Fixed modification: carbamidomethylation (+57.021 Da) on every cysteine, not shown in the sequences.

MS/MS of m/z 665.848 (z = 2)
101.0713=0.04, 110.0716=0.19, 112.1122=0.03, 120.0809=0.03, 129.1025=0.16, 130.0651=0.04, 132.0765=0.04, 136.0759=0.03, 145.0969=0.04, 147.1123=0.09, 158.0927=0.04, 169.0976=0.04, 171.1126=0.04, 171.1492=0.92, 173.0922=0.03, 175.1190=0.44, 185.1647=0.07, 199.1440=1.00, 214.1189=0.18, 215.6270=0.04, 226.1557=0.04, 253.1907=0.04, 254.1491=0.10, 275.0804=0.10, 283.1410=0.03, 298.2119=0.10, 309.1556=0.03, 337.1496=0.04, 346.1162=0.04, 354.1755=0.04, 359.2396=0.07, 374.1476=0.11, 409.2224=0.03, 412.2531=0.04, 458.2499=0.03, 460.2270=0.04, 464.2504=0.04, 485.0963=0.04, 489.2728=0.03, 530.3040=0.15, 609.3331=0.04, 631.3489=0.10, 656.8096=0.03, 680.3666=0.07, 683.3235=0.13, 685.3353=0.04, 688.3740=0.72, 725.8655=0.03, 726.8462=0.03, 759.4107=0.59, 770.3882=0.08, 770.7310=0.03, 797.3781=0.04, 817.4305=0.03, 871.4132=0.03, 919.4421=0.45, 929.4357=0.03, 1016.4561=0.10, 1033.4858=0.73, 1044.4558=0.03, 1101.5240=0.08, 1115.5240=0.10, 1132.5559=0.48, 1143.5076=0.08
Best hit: VVVNCAGTGNAIR (very strong, 99%)
Monoisotopic mass: 1329.6823 Da
Bond coverage: 9 of 12
Protein's organism: Frankia alni
Measured neutral mass: 1329.681 Da
Residues whose order the peaks leave open: G9-N10, A11-I12
Fragment annotation:
101.0713=0.04 = none, 110.0716=0.19 = none, 112.1122=0.03 = none, 120.0809=0.03 = none, 129.1025=0.16 = none, 130.0651=0.04 = none, 132.0765=0.04 = none, 136.0759=0.03 = none, 145.0969=0.04 = none, 147.1123=0.09 = none, 158.0927=0.04 = y1-NH3+, 169.0976=0.04 = none, 171.1126=0.04 = none, 171.1492=0.92 = a2+, 173.0922=0.03 = none, 175.1190=0.44 = y1+, 185.1647=0.07 = none, 199.1440=1.00 = b2+, 214.1189=0.18 = internal VN, 215.6270=0.04 = none, 226.1557=0.04 = none, 253.1907=0.04 = none, 254.1491=0.10 = none, 275.0804=0.10 = internal NC, 283.1410=0.03 = none, 298.2119=0.10 = b3+, 309.1556=0.03 = none, 337.1496=0.04 = none, 346.1162=0.04 = internal NCA, 354.1755=0.04 = none, 359.2396=0.07 = y3+, 374.1476=0.11 = internal VNC, 409.2224=0.03 = none, 412.2531=0.04 = b4+, 458.2499=0.03 = none, 460.2270=0.04 = y9++, 464.2504=0.04 = none, 485.0963=0.04 = none, 489.2728=0.03 = none, 530.3040=0.15 = y5+, 609.3331=0.04 = none, 631.3489=0.10 = y6+, 656.8096=0.03 = none, 680.3666=0.07 = none, 683.3235=0.13 = b7-NH3+, 685.3353=0.04 = none, 688.3740=0.72 = y7+, 725.8655=0.03 = none, 726.8462=0.03 = none, 759.4107=0.59 = y8+, 770.3882=0.08 = none, 770.7310=0.03 = none, 797.3781=0.04 = none, 817.4305=0.03 = none, 871.4132=0.03 = none, 919.4421=0.45 = y9+, 929.4357=0.03 = none, 1016.4561=0.10 = y10-NH3+, 1033.4858=0.73 = y10+, 1044.4558=0.03 = none, 1101.5240=0.08 = none, 1115.5240=0.10 = y11-NH3+, 1132.5559=0.48 = y11+, 1143.5076=0.08 = none

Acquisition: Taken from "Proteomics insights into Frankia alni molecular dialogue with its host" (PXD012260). The sample originates from Frankia alni ACN14a. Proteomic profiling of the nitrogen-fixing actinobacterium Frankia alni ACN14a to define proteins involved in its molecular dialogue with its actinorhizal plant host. Proteins briefly run into SDS-PAGE, excised as a single band, trypsin-digested; peptides analysed by nanoLC-MS/MS on a Q Exactive HF. Conditions of this sample: strain: ACN14a. Proteins were cut into peptides with trypsin.